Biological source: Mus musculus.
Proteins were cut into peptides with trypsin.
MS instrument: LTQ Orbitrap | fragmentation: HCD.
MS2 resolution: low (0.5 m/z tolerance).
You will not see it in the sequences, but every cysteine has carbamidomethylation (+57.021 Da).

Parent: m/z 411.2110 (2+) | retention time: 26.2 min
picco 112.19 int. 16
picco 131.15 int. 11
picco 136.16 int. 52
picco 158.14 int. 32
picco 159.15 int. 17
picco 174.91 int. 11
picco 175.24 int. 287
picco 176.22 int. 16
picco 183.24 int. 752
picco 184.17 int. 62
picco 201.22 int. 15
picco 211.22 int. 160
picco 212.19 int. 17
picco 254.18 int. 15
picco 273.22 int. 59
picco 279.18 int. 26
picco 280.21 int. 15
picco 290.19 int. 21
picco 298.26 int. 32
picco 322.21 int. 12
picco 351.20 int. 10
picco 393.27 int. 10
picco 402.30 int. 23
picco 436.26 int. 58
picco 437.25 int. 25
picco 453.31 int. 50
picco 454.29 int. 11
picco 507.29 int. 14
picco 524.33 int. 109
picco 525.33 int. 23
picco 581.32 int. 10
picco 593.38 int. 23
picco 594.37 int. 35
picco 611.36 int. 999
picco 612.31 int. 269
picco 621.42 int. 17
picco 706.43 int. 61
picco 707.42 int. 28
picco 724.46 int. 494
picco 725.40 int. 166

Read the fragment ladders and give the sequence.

Precursor m/z 411.2110 at 2+ works out to 820.407 Da neutral mass.

y ions in order from the C-terminus, measured from water plus a proton (19.018):
y1 175.24: +156.22 = R
y2 290.19: +114.95 = D
y3 453.31: +163.12 = Y
y4 524.33: +71.02 = A
y5 611.36: +87.03 = S
y6 724.46: +113.10 = L/I
MH+ - last y ion: 96.95 = P

We read the b series from the N-terminus, starting from a proton (1.007):
b2 211.22: +210.21 = a gap that could be L/I + P
b3 298.26: +87.04 = S

matched_peptide = PLSAYDR; calculated_mass = 820.408 Da. Caveat: nothing in these steps tells L from I.

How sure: 0.99
Fragment ions: 175.24 y1, 290.19 y2, 453.31 y3, 524.33 y4, 611.36 y5, 724.46 y6, 211.22 b2, 298.26 b3, 158.14 y1-17, 273.22 y2-17, 436.26 y3-17, 593.38 y5-18, 594.37 y5-17, 706.43 y6-18, 183.24 a2, 402.30 parent-18(2+), 136.16 imm. Y, 454.29 y3 13C, 525.33 y4 13C, 612.31 y5 13C, 725.40 y6 13C